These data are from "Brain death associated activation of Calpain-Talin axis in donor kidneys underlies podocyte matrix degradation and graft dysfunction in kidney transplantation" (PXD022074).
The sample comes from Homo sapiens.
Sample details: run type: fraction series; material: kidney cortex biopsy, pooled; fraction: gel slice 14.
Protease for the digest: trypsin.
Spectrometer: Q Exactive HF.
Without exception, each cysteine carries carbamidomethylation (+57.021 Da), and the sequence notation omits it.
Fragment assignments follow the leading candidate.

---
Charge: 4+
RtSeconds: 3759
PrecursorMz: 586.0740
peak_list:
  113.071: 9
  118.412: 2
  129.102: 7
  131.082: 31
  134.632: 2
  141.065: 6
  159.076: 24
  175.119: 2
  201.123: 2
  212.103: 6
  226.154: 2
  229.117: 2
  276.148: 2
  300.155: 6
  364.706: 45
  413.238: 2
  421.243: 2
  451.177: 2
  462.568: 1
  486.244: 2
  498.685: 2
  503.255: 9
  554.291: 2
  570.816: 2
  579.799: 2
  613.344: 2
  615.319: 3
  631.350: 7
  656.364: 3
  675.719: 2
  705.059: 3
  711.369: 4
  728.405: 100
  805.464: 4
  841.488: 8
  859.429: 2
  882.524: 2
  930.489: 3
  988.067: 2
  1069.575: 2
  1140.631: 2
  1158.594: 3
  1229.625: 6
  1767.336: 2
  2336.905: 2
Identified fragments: y3 (300.155), y6 (656.364), y11 (1229.625), y11++ (615.319), b2 (226.154), b13++ (728.405)
Candidate: KPGVPLM(+15.99)FIIQNTMVLDKPSP
Reliability: moderate, 70%
Observed mass: 2340.267 Da